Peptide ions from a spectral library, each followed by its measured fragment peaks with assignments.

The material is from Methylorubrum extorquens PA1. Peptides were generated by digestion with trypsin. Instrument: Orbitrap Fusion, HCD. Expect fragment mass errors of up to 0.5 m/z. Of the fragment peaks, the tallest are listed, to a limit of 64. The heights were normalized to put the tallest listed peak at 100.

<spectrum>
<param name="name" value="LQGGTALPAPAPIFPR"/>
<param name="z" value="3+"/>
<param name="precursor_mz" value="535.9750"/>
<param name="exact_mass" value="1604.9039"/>
<moz>129.1 141.2 143.1 157.1 159.1 169.1 175.1 185.3 187.2 211.2 221.1 242.3 281.1 286.2 298.3 299.1 315.3 317.3 318.9 359.1 389.3 394.1 399.3 402.3 415.0 419.3 422.9 468.7 482.9 495.2 502.2 503.2 510.3 511.3 521.3 528.2 532.7 584.3 604.4 605.4 610.5 615.4 616.2 623.4 624.4 629.4 630.5 638.2 641.5 648.1 653.9 654.9 660.4 662.9 686.9 687.9 755.2 773.5 797.5 798.6 816.1 834.8 886.5 965.7</moz>
<i>10 24 9 11 12 17 11 12 15 7 9 7 18 10 10 30 25 7 10 7 8 11 17 9 19 17 10 9 12 10 11 13 8 12 8 9 11 8 8 17 9 43 16 10 9 39 7 9 8 17 100 11 27 9 65 12 10 15 36 9 17 9 10 13</i>
<ion>"" "" "" "y1-18" "" "" "y1" "" "" "" "" "b2" "" "" "" "b3" "y5^2" "" "" "" "" "" "y7^2" "y3-17" "" "y3" "" "" "" "" "" "" "b6-18" "b6-17" "" "b6" "" "" "" "" "" "" "" "b7-18" "" "y5" "y5+i" "" "b7" "" "y13^2" "" "" "" "" "" "" "" "y7" "y7+i" "" "" "" "y9"</ion>
</spectrum>
Confidence: near certain, 99%

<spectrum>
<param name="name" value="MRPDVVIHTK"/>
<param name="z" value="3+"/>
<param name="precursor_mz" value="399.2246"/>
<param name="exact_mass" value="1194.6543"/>
<moz>110.3 129.2 130.2 136.2 147.2 159.2 166.1 175.2 185.2 186.1 193.1 195.2 213.2 226.5 234.1 235.1 239.1 248.2 249.4 251.0 252.1 257.1 258.1 271.1 277.1 283.8 286.2 288.0 314.4 328.5 335.6 350.4 352.2 363.9 367.1 368.2 369.2 381.2 385.2 386.3 406.4 428.2 430.0 434.4 436.2 439.4 480.3 488.7 498.4 499.3 500.2 501.2 502.1 506.2 531.9 541.3 564.4 571.4 590.4 597.5 598.4 599.3 600.3 698.5</moz>
<i>10 33 11 5 7 5 11 6 9 4 6 4 7 11 9 8 13 11 10 42 4 4 8 14 8 5 18 10 8 4 4 6 5 4 19 6 7 16 20 5 4 5 5 5 5 4 12 7 19 4 100 24 4 6 14 7 4 6 5 13 5 38 12 12</i>
<ion>"" "y1-18" "" "" "y1" "" "" "" "" "" "" "" "" "" "" "" "" "y2" "" "b4^2" "" "" "" "b2-17" "" "" "" "" "" "" "" "" "" "" "" "" "" "" "y3 or b3" "" "" "" "" "" "" "" "y4-18" "" "y4" "y4+i" "b4" "b4+i" "" "" "" "" "" "" "" "y5" "y5+i" "b5" "b5+i" "b6"</ion>
</spectrum>
Confidence: near certain, 99%

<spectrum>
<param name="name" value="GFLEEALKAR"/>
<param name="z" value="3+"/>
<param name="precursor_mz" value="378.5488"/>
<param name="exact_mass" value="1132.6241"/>
<moz>110.2 120.2 121.2 129.2 130.2 142.1 157.2 175.2 177.1 178.2 181.1 187.2 188.2 199.1 205.0 215.1 216.2 217.0 223.2 233.2 243.0 244.1 245.0 246.1 251.1 259.1 279.8 289.8 303.2 304.1 308.6 316.1 322.2 335.3 344.4 357.2 364.3 372.1 374.2 375.2 399.8 408.8 425.5 432.1 433.8 435.1 447.6 465.5 487.3 488.2 503.3 526.0 558.4 559.4 616.5 617.4 669.5 687.5 688.4 729.6 730.6 816.4 817.5 866.6</moz>
<i>10 100 6 15 4 5 8 28 95 15 13 43 7 6 13 42 6 16 8 5 26 6 13 15 17 4 11 5 16 6 4 6 6 21 15 4 5 4 31 6 39 20 4 6 24 6 7 18 18 8 15 5 42 10 25 6 4 52 18 24 9 12 9 6</i>
<ion>"" "Imm-F" "" "" "" "" "y1-18" "y1" "a2" "" "" "y5^3 or b2-18" "" "" "b2" "" "" "" "" "" "" "" "" "y2" "" "" "y5^2 or b5-18^2" "" "" "" "" "" "" "y6-18^2" "y6^2" "y3-17" "" "" "y3" "y3+i" "y7-18^2" "y7^2" "" "" "" "" "" "y8^2" "y4" "y4+i" "" "" "y5" "y5+i" "" "" "" "y6" "y6+i" "" "" "y7" "" ""</ion>
</spectrum>
Confidence: near certain, 99%

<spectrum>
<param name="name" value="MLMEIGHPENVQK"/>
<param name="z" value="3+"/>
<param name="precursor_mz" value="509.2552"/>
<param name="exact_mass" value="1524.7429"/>
<moz>120.2 129.1 130.2 147.1 157.0 167.1 169.2 172.1 173.2 175.1 178.1 195.1 216.1 217.1 233.0 240.1 245.0 257.1 258.1 261.0 275.1 303.0 308.1 354.1 357.5 371.5 374.2 410.8 426.2 431.1 454.9 467.4 487.4 490.2 492.1 505.4 511.3 540.3 552.6 566.9 568.3 575.8 602.5 610.3 617.3 618.5 636.4 641.5 642.3 653.6 673.4 697.8 698.7 714.5 715.5 747.6 844.7 861.6 862.6 908.5 909.5 1021.6 1135.7 1136.6</moz>
<i>3 30 5 13 8 6 6 26 9 3 7 7 6 100 4 4 24 4 12 15 5 6 5 4 6 9 6 4 8 8 7 4 7 4 4 10 19 9 5 10 17 22 8 6 4 12 5 53 10 4 4 19 7 49 20 8 5 23 4 15 4 6 5 5</i>
<ion>"" "y1-18" "" "y1" "" "" "" "" "" "" "" "" "" "a2" "" "" "b2 or y4^2" "y2-18" "y2-17" "" "y2" "" "" "" "" "" "y3" "" "y7^2" "" "y8^2" "" "" "" "" "b4" "" "" "" "y10-18^2" "" "y10^2" "" "" "" "b5" "" "y11^2" "" "" "" "y12^2" "" "y6" "y6+i" "" "" "" "" "y8" "" "y9" "" ""</ion>
</spectrum>
Confidence: near certain, 99%